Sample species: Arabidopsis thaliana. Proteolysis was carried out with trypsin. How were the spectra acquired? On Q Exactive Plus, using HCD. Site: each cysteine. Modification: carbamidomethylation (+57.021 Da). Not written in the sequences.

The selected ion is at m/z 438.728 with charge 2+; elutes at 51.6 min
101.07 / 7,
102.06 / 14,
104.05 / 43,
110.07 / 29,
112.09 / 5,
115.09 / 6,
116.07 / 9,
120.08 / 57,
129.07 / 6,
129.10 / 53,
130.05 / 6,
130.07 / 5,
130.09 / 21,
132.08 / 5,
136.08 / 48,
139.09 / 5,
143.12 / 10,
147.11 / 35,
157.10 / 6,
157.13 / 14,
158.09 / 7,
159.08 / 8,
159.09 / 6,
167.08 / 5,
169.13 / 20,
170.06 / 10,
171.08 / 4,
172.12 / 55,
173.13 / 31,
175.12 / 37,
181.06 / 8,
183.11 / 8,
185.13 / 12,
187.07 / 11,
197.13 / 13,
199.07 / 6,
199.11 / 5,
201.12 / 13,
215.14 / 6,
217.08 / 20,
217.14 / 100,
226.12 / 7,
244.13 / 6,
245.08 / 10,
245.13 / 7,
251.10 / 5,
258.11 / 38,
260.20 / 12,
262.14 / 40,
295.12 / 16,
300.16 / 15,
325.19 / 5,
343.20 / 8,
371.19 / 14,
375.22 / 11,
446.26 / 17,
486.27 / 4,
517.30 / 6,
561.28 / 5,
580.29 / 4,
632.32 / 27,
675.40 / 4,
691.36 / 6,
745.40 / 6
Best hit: MIADAIDK 0.99
Elemental formula: C37H65N9O13S | Explained intensity: 42% | Bond coverage: 7 of 7 | Neutral mass: 875.441 Da | Termini: one end was not made by the enzyme | Residues the ladder does not order: none
Peak identities: 104.05 immonium M | 129.10 y1-H2O | 130.09 y1-NH3 | 147.11 y1 | 217.14 a2 | 244.13 y2-H2O | 245.13 b2 | 258.11 internal ADA | 262.14 y2 | 300.16 internal IAD | 371.19 internal IADA | 375.22 y3 | 446.26 y4 | 561.28 y5 | 632.32 y6 | 745.40 y7